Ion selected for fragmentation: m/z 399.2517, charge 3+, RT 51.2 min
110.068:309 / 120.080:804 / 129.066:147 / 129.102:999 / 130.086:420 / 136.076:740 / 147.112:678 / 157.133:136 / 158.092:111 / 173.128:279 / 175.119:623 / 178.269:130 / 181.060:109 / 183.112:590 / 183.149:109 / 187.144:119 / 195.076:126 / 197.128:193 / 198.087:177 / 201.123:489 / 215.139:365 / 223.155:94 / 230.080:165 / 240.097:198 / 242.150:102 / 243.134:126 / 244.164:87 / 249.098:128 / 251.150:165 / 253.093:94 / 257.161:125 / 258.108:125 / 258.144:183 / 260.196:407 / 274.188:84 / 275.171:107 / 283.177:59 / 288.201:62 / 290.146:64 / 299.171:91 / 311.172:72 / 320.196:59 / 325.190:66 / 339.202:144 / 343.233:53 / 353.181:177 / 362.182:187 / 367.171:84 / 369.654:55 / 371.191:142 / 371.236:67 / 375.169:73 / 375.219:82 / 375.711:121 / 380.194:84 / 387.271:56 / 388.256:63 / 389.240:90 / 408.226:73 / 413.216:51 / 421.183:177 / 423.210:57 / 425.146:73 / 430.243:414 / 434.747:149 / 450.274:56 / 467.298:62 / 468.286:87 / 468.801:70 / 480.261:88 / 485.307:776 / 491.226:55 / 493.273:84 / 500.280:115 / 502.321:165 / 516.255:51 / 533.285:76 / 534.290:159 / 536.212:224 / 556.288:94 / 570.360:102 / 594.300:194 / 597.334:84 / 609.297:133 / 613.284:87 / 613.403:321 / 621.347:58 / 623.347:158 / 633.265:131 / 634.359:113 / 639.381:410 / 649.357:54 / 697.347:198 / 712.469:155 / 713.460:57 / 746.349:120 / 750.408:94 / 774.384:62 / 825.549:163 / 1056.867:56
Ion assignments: {"147.112": "y1 +K", "275.171": "y2 +Q", "388.256": "y3 +L", "485.307": "y4 +P", "613.403": "y5 +K", "712.469": "y6 +V", "825.549": "y7 +L", "243.134": "b2 +LE", "371.191": "b3 +Q", "129.102": "y1-H2O", "130.086": "y1-NH3", "257.161": "y2-H2O", "258.144": "y2-NH3", "467.298": "y4-H2O", "468.286": "y4-NH3", "468.801": "y8-NH3^2+", "353.181": "b3-H2O", "215.139": "a2", "339.202": "internal PLQ"}
Best candidate: LEQLVKPLQK
Posterior probability: 0.99
Formula: C55H98N14O15
Monoisotopic mass: 1194.7336 Da
Mass error: -0.3 ppm
Explained intensity: 29%
Bonds covered: 8 of 9
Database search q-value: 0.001
Measured neutral mass: 1194.733 Da

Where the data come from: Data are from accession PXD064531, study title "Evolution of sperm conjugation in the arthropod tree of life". The sample: organism: Cuerna striata; material: spermatostyles (pooled from several males); extract: SDS-PAGE gel slice, in-gel tryptic digest; fraction: gel slice 2. enzyme=trypsin. Instrument for these spectra: Orbitrap Fusion Lumos.